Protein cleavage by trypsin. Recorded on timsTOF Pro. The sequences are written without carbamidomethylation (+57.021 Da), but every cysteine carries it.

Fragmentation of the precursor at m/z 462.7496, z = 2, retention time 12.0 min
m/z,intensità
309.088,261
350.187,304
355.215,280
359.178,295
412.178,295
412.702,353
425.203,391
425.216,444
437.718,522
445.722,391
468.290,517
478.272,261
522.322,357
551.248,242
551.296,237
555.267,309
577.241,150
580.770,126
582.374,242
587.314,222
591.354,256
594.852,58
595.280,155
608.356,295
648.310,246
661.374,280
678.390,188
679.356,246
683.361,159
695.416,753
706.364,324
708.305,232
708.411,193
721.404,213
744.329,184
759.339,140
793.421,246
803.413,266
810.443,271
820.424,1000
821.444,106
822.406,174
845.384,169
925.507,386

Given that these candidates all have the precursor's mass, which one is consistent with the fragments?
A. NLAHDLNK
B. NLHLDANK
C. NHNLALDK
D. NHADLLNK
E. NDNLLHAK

(E)

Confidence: firm
Assigned peaks:
| m/z | ion |
|---|---|
| 355.215 | y3 |
| 468.290 | y4 |
| 678.390 | y6-NH3 |
| 695.416 | y6 |
| 793.421 | y7-NH3 |
| 810.443 | y7 |